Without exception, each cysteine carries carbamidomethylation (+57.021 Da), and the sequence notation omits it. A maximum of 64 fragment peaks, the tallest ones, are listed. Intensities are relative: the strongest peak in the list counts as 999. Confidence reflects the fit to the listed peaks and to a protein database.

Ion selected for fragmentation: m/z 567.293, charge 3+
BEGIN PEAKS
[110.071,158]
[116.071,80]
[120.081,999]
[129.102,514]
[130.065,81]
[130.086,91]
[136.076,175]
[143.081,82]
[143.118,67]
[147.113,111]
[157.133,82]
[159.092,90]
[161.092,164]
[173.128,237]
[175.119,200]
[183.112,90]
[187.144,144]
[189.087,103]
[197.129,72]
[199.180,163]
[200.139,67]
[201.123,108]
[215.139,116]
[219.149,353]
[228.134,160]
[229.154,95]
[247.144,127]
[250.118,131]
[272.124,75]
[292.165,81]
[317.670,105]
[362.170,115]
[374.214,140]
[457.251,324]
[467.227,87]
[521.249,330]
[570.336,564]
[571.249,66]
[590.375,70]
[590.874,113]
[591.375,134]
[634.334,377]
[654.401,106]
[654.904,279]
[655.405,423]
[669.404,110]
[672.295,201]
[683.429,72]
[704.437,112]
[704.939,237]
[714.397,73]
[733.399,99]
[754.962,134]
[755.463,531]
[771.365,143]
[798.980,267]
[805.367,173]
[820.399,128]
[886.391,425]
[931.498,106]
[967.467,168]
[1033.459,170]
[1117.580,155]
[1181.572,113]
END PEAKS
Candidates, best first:
1. INYKWDFVIM[+15.9949]QAR, probability 99%
Calculated monoisotopic mass: 1698.8552 Da
Backbone bonds with an ion: 8 of 12
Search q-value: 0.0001
Organism: Bos taurus
Stretches of unproven order: I1-N2, Y3-K4, W5-D6, Q11-A12
Annotated peaks: 120.08 immonium F, 136.08 immonium Y, 159.09 immonium W, 175.12 y1, 200.14 a2, 228.13 b2, 317.67 y5++, 362.17 int DFV, 374.21 y3, 457.25 y4-CH4SO, 521.25 y4, 570.34 y5-CH4SO, 634.33 y5, 669.40 y6-CH4SO, 733.40 y6, 820.40 b6, 931.50 y8-CH4SO, 967.47 b7, 1117.58 y9-CH4SO, 1181.57 y9

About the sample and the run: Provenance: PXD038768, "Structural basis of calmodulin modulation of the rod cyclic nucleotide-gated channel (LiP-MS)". Organism: Bos taurus. Sample conditions: material: rod outer segment membranes. Proteolysis: trypsin. Spectra from Orbitrap Exploris 480, fragmentation method HCD.